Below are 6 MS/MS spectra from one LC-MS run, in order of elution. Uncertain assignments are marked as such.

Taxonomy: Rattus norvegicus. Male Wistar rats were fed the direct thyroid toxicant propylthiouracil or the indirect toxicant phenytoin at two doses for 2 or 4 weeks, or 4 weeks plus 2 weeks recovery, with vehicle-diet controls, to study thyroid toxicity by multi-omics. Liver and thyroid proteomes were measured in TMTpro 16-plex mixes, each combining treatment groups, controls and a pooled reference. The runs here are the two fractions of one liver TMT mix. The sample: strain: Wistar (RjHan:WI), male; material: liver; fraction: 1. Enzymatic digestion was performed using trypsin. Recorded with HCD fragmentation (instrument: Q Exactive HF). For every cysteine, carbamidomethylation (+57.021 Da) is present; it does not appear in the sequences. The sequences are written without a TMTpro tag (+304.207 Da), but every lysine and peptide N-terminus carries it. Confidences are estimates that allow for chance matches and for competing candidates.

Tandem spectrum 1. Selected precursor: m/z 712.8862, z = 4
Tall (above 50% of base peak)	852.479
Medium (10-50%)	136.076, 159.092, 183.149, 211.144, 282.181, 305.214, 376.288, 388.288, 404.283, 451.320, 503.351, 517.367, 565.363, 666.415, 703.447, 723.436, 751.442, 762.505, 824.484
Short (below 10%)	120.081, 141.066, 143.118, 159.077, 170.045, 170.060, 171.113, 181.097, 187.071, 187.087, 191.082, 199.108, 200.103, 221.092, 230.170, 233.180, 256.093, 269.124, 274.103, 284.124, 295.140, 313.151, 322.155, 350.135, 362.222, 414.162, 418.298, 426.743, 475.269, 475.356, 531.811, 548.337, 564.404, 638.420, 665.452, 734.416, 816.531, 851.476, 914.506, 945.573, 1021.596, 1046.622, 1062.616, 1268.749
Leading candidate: VVYGEPIAAGLGTDGTQYWNK selected as M+1
Confidence: almost certain
Calculated monoisotopic mass: 2846.5100 Da; Bonds covered: 10 of 20
Identified fragments: 136.076 [imm. Y], 141.066 [internal GT-H2O], 143.118 [internal GL-CO], 159.077 [internal GT], 159.092 [imm. W], 171.113 [internal GL], 183.149 [internal PI-CO], 187.071 [internal GE], 200.103 [internal AAG], 211.144 [internal PI], 221.092 [internal YG], 256.093 [internal GTD-H2O], 274.103 [internal GTD], 282.181 [internal PIA], 284.124 [internal GEP], 305.214 [cleaved tag], 350.135 [internal YGE], 376.288 [a1], 404.283 [b1], 451.320 [y1], 475.356 [a2], 503.351 [b2], 548.337 [y2-NH3], 565.363 [y2], 638.420 [a3], 666.415 [b3], 723.436 [b4], 734.416 [y3-NH3], 751.442 [y3], 824.484 [a5], 852.479 [b5], 914.506 [y4], 1062.616 [b7]

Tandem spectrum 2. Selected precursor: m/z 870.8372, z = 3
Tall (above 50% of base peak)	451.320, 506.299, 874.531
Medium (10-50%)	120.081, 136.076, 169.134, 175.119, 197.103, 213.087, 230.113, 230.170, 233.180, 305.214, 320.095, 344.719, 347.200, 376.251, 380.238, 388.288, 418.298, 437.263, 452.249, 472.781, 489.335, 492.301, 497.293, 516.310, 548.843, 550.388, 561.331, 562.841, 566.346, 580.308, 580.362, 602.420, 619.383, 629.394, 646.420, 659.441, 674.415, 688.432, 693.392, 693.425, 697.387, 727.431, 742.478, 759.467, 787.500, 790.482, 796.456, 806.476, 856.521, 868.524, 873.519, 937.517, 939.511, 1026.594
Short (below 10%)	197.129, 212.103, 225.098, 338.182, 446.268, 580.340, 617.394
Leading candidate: AQGLISHIIYAQTLVMDK selected as M+1
Confidence: almost certain
Calculated monoisotopic mass: 2608.4908 Da; Bonds covered: 12 of 17
Identified fragments: 136.076 [imm. Y], 197.103 [internal SH-CO], 212.103 [internal QT-H2O], 225.098 [internal SH], 230.113 [internal QT], 305.214 [cleaved tag], 338.182 [internal ISH], 376.251 [b1], 446.268 [y5-H2O++], 451.320 [y1], 497.293 [b7-H2O++], 506.299 [b7++], 561.331 [b3], 562.841 [b8++], 566.346 [y2], 619.383 [b9++], 646.420 [a4], 674.415 [b4], 697.387 [y3], 727.431 [b11-H2O++], 787.500 [b5], 796.456 [y4], 856.521 [b6-H2O], 874.531 [b6]

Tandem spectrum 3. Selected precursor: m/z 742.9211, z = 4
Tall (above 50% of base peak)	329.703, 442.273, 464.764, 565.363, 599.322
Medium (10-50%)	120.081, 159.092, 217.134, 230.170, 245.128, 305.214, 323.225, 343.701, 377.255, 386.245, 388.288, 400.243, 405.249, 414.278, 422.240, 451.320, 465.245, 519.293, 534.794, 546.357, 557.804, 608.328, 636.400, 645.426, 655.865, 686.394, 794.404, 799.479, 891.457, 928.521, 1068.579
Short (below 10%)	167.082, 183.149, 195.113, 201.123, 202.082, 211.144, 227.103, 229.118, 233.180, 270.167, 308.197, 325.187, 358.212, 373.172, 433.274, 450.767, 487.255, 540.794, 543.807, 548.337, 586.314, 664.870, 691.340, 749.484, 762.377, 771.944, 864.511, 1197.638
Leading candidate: HPFIEWTLPPPLNSGLDLANK selected as M+1
Confidence: almost certain
Calculated monoisotopic mass: 2966.6515 Da; Bonds covered: 14 of 20
Identified fragments: 120.081 [imm. F], 159.092 [imm. W], 183.149 [internal LP-CO], 195.113 [internal PP], 201.123 [internal LD-CO], 202.082 [internal NS], 211.144 [internal LP], 217.134 [internal PF-CO], 229.118 [internal LD], 245.128 [internal PF], 270.167 [b2++], 305.214 [cleaved tag], 308.197 [internal LPP], 325.187 [internal PLN], 343.701 [b3++], 358.212 [internal PFI], 373.172 [internal SGLD], 400.243 [b4++], 405.249 [internal LPPP], 414.278 [a1], 422.240 [internal PPLN], 442.273 [b1], 451.320 [y1], 464.764 [b5++], 487.255 [internal PFIE], 519.293 [internal PPPLN], 548.337 [y2-NH3], 557.804 [b6++], 565.363 [y2], 599.322 [b7-H2O++], 608.328 [b7++], 636.400 [y3], 655.865 [b8-H2O++], 664.870 [b8++], 686.394 [b3], 749.484 [y4], 771.944 [y12++], 799.479 [b4], 864.511 [y5], 928.521 [b5], 1197.638 [b7-H2O]

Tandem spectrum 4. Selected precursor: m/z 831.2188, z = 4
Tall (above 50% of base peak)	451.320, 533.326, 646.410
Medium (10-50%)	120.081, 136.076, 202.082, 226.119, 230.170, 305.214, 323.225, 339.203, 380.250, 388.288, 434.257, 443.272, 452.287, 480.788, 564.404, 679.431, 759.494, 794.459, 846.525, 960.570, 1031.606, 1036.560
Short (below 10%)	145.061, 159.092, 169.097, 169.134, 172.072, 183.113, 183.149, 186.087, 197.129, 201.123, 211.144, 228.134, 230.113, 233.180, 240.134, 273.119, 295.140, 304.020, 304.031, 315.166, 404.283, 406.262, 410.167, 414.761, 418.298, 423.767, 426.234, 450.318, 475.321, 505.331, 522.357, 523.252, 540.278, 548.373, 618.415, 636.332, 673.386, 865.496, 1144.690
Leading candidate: EVILSGGAINSPQLLMLSGVGNADDLK selected as M+2
Confidence: almost certain
Calculated monoisotopic mass: 3318.8354 Da; Bonds covered: 14 of 26
Identified fragments: 145.061 [internal SG], 172.072 [internal GN], 183.113 [internal LS-H2O], 186.087 [internal NA], 201.123 [internal LS], 202.082 [internal NS], 226.119 [internal PQ], 228.134 [internal IN], 273.119 [internal SGGA], 305.214 [cleaved tag], 315.166 [internal INS], 339.203 [internal PQL], 406.262 [a1], 426.234 [internal SPQL], 434.257 [b1], 451.320 [y1], 452.287 [internal PQLL], 505.331 [a2], 533.326 [b2], 564.404 [y2], 618.415 [a3], 646.410 [b3], 679.431 [y3], 759.494 [b4], 794.459 [y4], 846.525 [b5], 865.496 [y5], 960.570 [b7], 1031.606 [b8], 1036.560 [y7], 1144.690 [b9]

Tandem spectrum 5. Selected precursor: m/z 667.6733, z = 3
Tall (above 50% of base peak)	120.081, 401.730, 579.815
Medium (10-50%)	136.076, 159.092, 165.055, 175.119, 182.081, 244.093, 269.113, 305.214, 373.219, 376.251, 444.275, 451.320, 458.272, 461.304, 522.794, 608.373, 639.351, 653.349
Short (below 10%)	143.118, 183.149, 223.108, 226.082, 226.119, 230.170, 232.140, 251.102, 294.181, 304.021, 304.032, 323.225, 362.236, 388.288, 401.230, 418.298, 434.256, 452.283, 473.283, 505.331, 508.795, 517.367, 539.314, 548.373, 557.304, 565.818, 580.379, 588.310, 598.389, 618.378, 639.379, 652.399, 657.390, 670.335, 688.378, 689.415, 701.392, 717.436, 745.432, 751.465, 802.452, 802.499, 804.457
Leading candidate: GVFHGIENFINEASY
Confidence: almost certain
Calculated monoisotopic mass: 1999.9964 Da; Bonds covered: 11 of 14; Cleavage: one end was not made by the enzyme
Identified fragments: 120.081 [imm. F], 136.076 [imm. Y], 182.081 [y1], 226.082 [internal EN-H2O], 244.093 [internal EN], 251.102 [y2-H2O], 269.113 [y2], 305.214 [cleaved tag], 362.236 [b1], 373.219 [b4++], 401.730 [b5++], 458.272 [b6++], 461.304 [b2], 522.794 [b7++], 579.815 [b8++], 580.379 [a3], 608.373 [b3], 653.349 [b9++], 717.436 [a4], 745.432 [b4], 802.452 [b5]

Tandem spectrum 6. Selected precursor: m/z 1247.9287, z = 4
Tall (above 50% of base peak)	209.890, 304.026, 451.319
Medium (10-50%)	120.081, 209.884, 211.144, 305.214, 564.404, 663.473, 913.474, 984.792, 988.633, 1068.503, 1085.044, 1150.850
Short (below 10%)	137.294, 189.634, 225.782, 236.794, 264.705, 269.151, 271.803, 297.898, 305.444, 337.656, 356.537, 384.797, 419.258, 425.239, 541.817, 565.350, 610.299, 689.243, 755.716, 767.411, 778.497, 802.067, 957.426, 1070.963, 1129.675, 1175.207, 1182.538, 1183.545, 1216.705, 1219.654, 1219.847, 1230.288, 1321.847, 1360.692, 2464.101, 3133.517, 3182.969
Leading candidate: NWYQGDNPNKPMNPLITGVFGAVAGAASVFGNTPLDVIK selected as M+3
Confidence: about even
Other candidates: NWYQGDNPNKPMN[Deamidated]PLITGVFGAVAGAASVFGNTPLDVIK selected as M+2, less likely
The extra dalton could be deamidation or an isotope peak.
Identified fragments, taking the likeliest candidate: 120.081 [imm. F], 305.214 [cleaved tag], 419.258 [b1], 425.239 [internal PLDV], 451.319 [y1], 564.404 [y2], 663.473 [y3], 778.497 [y4], 913.474 [b10++], 988.633 [y6], 1068.503 [b6], 1182.538 [b7], 1183.545 [b7 isotope]